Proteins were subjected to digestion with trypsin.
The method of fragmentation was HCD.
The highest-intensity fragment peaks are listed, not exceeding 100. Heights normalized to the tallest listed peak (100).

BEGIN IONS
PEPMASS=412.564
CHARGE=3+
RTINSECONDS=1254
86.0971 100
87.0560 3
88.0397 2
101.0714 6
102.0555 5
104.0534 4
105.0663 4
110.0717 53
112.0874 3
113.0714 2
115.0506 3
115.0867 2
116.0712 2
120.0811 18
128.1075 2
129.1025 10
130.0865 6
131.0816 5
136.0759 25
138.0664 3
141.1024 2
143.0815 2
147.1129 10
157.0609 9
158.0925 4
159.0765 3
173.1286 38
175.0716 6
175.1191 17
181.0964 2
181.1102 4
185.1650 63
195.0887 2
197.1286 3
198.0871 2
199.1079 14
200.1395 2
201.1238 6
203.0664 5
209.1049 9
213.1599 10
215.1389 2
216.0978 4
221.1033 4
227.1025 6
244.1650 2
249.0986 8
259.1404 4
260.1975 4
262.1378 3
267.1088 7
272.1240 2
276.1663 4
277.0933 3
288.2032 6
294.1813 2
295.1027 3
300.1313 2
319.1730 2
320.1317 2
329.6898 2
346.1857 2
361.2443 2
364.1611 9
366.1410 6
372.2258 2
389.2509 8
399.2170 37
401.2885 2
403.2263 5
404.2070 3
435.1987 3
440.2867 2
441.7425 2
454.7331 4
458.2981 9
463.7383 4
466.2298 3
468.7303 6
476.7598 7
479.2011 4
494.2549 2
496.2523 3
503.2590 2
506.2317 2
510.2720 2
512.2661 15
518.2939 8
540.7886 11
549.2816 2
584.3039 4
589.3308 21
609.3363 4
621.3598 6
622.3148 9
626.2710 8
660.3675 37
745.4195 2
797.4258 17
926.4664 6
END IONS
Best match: LVPEHAAELTR
Chance of being right: 99%
Matched intensity: 60%; Cleavages seen: 9 of 10; Stretches of unproven order: L1-V2
What each peak is: 86.0971 (imm L/I), 102.0555 (imm E), 110.0717 (imm H), 112.0874 (imm R-NH3), 115.0867 (int. AA-CO), 143.0815 (int. AA), 158.0925 (y1-NH3), 175.1191 (y1), 181.1102 (int. HA-CO), 185.1650 (a2), 197.1286 (int. VP), 199.1079 (int. PE-CO), 209.1049 (int. HA), 213.1599 (b2), 215.1389 (int. LT), 227.1025 (int. PE), 249.0986 (int. EH-H2O), 259.1404 (y2-NH3), 267.1088 (int. EH), 272.1240 (int. AAE), 276.1663 (y2), 364.1611 (int. PEH), 372.2258 (y3-NH3), 389.2509 (y3), 399.2170 (y7²⁺), 435.1987 (int. PEHA), 454.7331 (y8-H2O²⁺), 463.7383 (y8²⁺), 503.2590 (y9-H2O²⁺), 512.2661 (y9²⁺), 518.2939 (y4), 589.3308 (y5), 660.3675 (y6), 797.4258 (y7), 926.4664 (y8)